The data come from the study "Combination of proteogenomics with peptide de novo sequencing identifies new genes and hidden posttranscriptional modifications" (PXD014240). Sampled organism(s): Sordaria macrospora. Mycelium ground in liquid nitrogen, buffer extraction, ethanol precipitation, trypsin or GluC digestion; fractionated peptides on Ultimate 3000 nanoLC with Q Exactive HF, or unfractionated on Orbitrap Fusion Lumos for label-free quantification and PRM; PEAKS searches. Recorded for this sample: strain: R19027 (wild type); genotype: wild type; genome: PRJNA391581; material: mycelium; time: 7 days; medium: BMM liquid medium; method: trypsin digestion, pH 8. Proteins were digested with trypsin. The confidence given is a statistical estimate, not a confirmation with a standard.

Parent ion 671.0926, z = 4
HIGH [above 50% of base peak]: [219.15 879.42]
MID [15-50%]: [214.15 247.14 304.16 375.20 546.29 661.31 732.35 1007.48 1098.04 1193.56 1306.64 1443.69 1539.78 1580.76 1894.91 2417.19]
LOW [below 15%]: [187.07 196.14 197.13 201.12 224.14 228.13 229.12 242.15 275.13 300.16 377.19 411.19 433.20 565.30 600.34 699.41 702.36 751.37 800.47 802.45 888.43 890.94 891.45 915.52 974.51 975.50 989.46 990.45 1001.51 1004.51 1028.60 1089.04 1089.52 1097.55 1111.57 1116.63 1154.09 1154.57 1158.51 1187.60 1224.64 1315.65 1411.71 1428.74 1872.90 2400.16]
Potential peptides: {"FVQIGELNTVHHLWQFADLEER": "99%"}
Mods: none; Calculated monoisotopic mass: 2680.3398 Da; Precursor mass error: +0.6 ppm; Backbone bonds with an ion: 17 of 21; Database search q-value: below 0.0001; Protein's organism: Sordaria macrospora; Measured neutral mass: 2680.341 Da; Peptide ends: one end was not made by the enzyme
Peak assignments: 219.15 -> a2, 879.42 -> y7, 732.35 -> y6, 661.31 -> y5, 2417.19 -> y20-H2O, 1193.56 -> y9, 546.29 -> y4, 375.20 -> b3, 1007.48 -> y8, 1894.91 -> y15, 1580.76 -> y12, 1306.64 -> y10, 1443.69 -> y11, 247.14 -> b2, 304.16 -> y2, 214.15 -> internal QI-CO, 1097.55 -> y18²⁺, 433.20 -> y3, 228.13 -> internal VQ, 300.16 -> internal IGE, 990.45 -> y8-NH3, 201.12 -> internal TV, 1004.51 -> y16²⁺, 242.15 -> internal QI, 890.94 -> y14²⁺, 275.13 -> internal HH, 975.50 -> b16²⁺, 229.12 -> internal DL, 1089.04 -> y18-NH3²⁺, 1154.09 -> y19²⁺, 989.46 -> y8-H2O